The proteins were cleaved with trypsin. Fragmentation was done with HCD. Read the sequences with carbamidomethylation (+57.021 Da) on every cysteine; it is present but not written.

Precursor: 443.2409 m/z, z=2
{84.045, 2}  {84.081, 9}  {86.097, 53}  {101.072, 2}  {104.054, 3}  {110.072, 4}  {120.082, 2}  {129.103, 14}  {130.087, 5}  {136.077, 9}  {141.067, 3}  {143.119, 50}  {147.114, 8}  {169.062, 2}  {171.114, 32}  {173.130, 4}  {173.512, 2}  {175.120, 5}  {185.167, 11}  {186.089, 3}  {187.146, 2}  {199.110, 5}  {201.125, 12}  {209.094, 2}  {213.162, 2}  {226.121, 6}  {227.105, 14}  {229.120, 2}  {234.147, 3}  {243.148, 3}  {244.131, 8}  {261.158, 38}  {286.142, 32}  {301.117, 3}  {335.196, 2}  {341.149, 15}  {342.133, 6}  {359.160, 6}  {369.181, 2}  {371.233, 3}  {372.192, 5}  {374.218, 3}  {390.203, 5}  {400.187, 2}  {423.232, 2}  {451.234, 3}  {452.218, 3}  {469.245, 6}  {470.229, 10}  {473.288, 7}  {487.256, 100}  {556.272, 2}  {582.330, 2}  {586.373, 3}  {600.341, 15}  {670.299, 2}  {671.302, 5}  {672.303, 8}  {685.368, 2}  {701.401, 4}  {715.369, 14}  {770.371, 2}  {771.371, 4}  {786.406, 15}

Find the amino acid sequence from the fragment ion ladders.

Taking the precursor at m/z 443.2409 with its charge of 2+, we get a neutral mass of 884.467 Da.

y ladder as read from the C-terminus, with water plus a proton (19.018) as the base:
y1 147.114: +128.096 = K
y2 261.158: +114.044 = N
y3 390.203: +129.045 = E
y4 487.256: +97.053 = P
y5 600.341: +113.085 = L/I
y6 715.369: +115.028 = D
y7 786.406: +71.037 = A
From the final y ion to the full peptide (MH+): 99.07 = V

Stepping through the b ions from the N-terminus, beginning from a proton (1.007):
b2 171.114: +170.107 = tentatively A + V, or G + L/I, order unknown
b3 286.142: +115.028 = D

We match the spectrum to VADIPENK, calculated mass 884.460 Da. The ladders do not distinguish L from I.

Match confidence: confident
Fragment annotation: 487.256 is y4; 86.097 is immonium L/I; 143.119 is a2; 261.158 is y2; 286.142 is b3; 171.114 is b2; 341.149 is int(PEN); 600.341 is y5; 786.406 is y7; 227.105 is int(PE); 129.103 is y1-H2O; 715.369 is y6; 201.125 is int(DI-CO); 470.229 is y4-NH3; 84.081 is immonium K-NH3; 147.114 is y1; 244.131 is y4^2; 469.245 is y4-H2O; 372.192 is y3-H2O; 130.087 is y1-NH3; 390.203 is y3; 199.110 is int(PE-CO); 243.148 is y2-H2O; 84.045 is immonium E-H2O; 229.120 is int(DI); 582.330 is y5-H2O; 209.094 is int(PE-H2O)
Likely co-fragmented peptide: ANDLVQAR (2+), giving 175.120 is y1; 186.089 is b2; 301.117 is b3; 374.218 is y3; 473.288 is y4; 586.373 is y5; 701.401 is y6